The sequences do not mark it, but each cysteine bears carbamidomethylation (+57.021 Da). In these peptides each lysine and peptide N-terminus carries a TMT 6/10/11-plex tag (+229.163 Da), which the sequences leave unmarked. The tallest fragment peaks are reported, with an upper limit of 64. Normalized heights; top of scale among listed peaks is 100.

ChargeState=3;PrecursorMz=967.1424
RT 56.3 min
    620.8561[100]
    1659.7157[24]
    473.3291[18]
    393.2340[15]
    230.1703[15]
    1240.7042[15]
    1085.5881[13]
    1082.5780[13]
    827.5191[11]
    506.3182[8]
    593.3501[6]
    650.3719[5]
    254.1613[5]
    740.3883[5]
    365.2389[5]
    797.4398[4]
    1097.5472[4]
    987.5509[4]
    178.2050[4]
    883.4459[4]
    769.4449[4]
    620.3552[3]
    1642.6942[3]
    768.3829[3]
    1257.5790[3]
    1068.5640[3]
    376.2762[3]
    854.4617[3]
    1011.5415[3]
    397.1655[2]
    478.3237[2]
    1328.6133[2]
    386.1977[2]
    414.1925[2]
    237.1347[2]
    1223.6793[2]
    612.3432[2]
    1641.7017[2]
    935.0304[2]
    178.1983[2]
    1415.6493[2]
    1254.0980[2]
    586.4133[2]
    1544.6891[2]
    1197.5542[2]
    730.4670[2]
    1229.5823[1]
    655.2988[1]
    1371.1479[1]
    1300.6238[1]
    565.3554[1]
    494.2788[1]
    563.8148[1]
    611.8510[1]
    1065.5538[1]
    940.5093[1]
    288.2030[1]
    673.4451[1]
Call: YISGFGNECASEDPRCPGSLPK
How sure: 99%
Other candidates: none
Modifications: only the fixed ones | Formula: C119[13C]8H197N31[15N]2O40S2 | Calculated mass: 2898.4046 Da | Error: +0.3 ppm | Share of listed intensity explained: 81% | Cleavages seen: 19 of 21 | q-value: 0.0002 | Neutral mass: 2898.405 Da | Residues the ladder does not order: N7-E8, P14-R15
Labelled peaks: 376.2762 is y1; 473.3291 is y2; 586.4133 is y3; 673.4451 is y4; 730.4670 is y5; 827.5191 is y6; 987.5509 is y7; 494.2788 is y7²⁺; 1240.7042 is y9; 620.8561 is y9²⁺; 1197.5542 is y20²⁺; 1254.0980 is y21²⁺; 393.2340 is b1; 506.3182 is b2; 593.3501 is b3; 650.3719 is b4; 797.4398 is b5; 854.4617 is b6; 1097.5472 is b8; 1257.5790 is b9; 1328.6133 is b10; 1415.6493 is b11; 1544.6891 is b12; 1659.7157 is b13; 563.8148 is y8-NH3²⁺; 1223.6793 is y9-NH3; 611.8510 is y9-H2O²⁺; 612.3432 is y9-NH3²⁺; 1641.7017 is b13-H2O; 1642.6942 is b13-NH3; 365.2389 is a1; 478.3237 is a2; 565.3554 is a3; 769.4449 is a5; 1229.5823 is a9; 1300.6238 is a10; 254.1613 is int PR; 414.1925 is int PRC; 655.2988 is int PRCPGS; 230.1703 is tag ion

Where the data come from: Sample origin: Mus musculus. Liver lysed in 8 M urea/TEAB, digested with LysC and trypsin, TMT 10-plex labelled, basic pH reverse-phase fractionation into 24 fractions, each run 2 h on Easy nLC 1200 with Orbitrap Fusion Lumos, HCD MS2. Conditions of this sample: run type: fraction series; material: liver; genotype: Hlcs floxed; time: 24 h fasted; tmt mix: eGFP-injected control and iCre-injected Hlcs liver knockout; fraction: 4. The peptides come from proteins digested with trypsin. Tandem mass spectra were obtained on Orbitrap Fusion Lumos by means of HCD fragmentation.